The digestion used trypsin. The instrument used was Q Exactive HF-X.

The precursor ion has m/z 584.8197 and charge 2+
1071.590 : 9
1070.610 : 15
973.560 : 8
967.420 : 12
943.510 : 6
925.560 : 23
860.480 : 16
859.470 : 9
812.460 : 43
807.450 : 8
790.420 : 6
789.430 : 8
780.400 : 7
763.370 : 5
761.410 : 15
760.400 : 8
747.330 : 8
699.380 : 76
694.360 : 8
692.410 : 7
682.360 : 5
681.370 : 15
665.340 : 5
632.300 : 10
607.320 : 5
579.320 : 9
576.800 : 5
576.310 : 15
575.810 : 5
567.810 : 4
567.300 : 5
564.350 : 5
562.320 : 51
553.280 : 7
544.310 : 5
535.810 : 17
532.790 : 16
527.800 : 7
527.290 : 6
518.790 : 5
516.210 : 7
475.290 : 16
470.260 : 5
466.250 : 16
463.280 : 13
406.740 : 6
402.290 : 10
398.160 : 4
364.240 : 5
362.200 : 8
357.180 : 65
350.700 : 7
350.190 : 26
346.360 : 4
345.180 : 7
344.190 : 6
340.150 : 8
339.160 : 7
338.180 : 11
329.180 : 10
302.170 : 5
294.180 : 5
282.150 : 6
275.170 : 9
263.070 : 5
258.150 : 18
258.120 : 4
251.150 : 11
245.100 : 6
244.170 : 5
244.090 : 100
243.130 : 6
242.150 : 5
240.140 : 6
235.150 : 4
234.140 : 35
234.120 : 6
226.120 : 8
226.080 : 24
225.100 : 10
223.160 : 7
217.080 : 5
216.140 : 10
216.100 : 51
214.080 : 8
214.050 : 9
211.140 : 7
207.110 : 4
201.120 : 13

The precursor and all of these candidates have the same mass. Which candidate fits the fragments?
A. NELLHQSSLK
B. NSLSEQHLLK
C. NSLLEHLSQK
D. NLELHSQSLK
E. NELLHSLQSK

Option E. How many b and y ions match? 12 for A, 1 for B, 6 for C, 11 for D and 16 for E.

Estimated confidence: secure
Ions assigned: b2 244.090; y6 699.380; b3 357.180; y5 562.320; a2 216.100; y7 812.460; y6^2 350.190; b2-18 226.080; y8 925.560; y4 475.290; precursor-17^2 576.310; y6-18 681.370; y8^2 463.280; internal-LH 251.150; a3 329.180; internal-HS 225.100; y3 362.200; b6 694.360; b7-18 789.430; b3-17 340.150; b7 807.450; y3-17 345.180; y9^2 527.800; b3-18 339.160; y7^2 406.740; y3-18 344.190; b7-17 790.420; internal-LQ 242.150; y6-17 682.360; y5-18 544.310; b4 470.260; y9-18^2 518.790; precursor-18^2 575.810; b5 607.320